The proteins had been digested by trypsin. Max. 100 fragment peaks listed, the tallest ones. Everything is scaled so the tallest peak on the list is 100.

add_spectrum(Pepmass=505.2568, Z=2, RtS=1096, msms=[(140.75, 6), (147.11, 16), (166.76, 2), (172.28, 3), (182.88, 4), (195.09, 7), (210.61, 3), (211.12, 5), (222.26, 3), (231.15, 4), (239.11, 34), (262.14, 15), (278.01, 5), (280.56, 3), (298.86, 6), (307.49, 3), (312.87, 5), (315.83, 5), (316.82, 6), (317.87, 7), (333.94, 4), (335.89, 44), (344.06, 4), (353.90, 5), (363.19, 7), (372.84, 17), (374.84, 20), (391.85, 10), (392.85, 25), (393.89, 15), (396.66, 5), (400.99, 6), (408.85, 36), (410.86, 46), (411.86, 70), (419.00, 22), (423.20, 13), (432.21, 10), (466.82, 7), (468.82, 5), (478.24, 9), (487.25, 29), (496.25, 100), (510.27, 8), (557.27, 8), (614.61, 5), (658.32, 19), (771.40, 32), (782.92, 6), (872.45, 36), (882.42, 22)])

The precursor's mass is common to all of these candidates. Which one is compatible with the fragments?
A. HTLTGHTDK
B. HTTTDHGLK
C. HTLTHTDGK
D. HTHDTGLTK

HTLTGHTDK, option A. Ion types: b and y; matched: 10 for A, 5 for B, 7 for C and 5 for D.

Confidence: near certain, 99%
Interpreted peaks: 147.11 = y1 | 211.12 = a2 | 239.11 = b2 | 262.14 = y2 | 363.19 = y3 | 423.20 = b8-H2O²⁺ | 432.21 = b8²⁺ | 496.25 = prec-H2O²⁺ | 510.27 = b5 | 557.27 = y5 | 658.32 = y6 | 771.40 = y7 | 872.45 = y8